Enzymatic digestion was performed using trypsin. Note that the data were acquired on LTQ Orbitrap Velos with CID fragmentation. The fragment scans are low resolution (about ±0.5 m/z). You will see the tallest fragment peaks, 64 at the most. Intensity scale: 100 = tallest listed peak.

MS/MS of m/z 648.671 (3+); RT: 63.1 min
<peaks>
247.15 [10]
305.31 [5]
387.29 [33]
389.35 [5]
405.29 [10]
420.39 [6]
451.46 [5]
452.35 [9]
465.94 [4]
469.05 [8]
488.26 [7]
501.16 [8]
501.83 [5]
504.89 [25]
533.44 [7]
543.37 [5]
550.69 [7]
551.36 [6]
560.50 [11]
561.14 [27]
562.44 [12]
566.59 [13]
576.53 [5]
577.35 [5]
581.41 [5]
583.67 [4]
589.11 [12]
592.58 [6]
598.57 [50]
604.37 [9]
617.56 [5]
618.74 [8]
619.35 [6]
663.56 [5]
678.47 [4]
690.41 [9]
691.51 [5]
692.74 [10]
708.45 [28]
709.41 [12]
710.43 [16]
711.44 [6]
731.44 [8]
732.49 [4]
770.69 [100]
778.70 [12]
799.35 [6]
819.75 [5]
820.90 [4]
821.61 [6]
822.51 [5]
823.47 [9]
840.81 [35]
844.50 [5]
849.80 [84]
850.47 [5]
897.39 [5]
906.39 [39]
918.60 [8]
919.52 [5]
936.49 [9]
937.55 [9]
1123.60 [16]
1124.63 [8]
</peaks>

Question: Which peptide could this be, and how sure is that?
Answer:
1. (itraq8)-FEELNADLFRGTLD: 0.99

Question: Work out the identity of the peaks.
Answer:
- y2, 247.15
- y4, 405.29
- y6, 708.45
- y7, 821.61
- y8, 936.49
- y8++, 469.05
- b1, 452.35
- b2, 581.41
- b3, 710.43
- b4, 823.47
- b7, 1123.60
- b7++, 562.44
- b8++, 618.74
- b9++, 692.74
- b10++, 770.69
- b12++, 849.80
- b13++, 906.39
- y5-H2O, 543.37
- y6-H2O, 690.41
- y10++ or y5, 561.14
- y6-H2O 13C, 691.51
- y6 13C, 709.41
- b3 13C, 711.44
- b7 13C, 1124.63